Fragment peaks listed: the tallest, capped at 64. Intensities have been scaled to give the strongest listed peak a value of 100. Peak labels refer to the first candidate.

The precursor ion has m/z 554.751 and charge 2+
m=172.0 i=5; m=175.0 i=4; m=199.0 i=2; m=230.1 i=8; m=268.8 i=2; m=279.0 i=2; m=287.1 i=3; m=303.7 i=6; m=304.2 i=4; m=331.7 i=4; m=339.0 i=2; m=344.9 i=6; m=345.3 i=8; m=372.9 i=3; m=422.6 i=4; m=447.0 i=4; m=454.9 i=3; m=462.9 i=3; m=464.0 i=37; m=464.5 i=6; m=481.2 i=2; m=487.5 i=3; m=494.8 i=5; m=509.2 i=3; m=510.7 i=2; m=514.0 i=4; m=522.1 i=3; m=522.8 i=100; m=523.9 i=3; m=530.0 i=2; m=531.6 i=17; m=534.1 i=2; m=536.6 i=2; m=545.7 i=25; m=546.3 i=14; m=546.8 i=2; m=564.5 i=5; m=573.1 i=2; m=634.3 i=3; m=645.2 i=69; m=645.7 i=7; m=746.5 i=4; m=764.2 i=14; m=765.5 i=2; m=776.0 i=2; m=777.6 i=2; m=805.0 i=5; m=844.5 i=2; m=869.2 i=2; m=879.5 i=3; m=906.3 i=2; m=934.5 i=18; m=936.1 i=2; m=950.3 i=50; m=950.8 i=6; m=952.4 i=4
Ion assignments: 175.0: y1 +R, 304.2: y2 +E, 464.0: y3 +C[+57.0215], 764.2: y6 +GQD, 645.2: b4, 934.5: b6 +C[+57.0215]E, 287.1: y2-NH3, 447.0: y3-NH3, 545.7: parent-H2O²⁺
Hits:
  [+229.1629]-DGQDC[+57.0215]ER | 0.90
Chemical formula: C39[13C]4H70N13[15N]O18S
Calculated monoisotopic mass: 1107.4818 Da
Explained intensity: 35%
Bonds covered: 4 of 6
From protein: Pyruvate dehydrogenase E1 component (aceE, P0AFG9)
Species: Escherichia coli

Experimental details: The origin of the sample is Escherichia coli. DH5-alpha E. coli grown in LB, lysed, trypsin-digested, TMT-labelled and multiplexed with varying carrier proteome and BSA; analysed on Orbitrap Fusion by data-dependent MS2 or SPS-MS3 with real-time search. Cleaved with trypsin. Instrument: Orbitrap Fusion (fragmentation by CID). Low-resolution MS/MS; allow 0.5 m/z on fragment masses.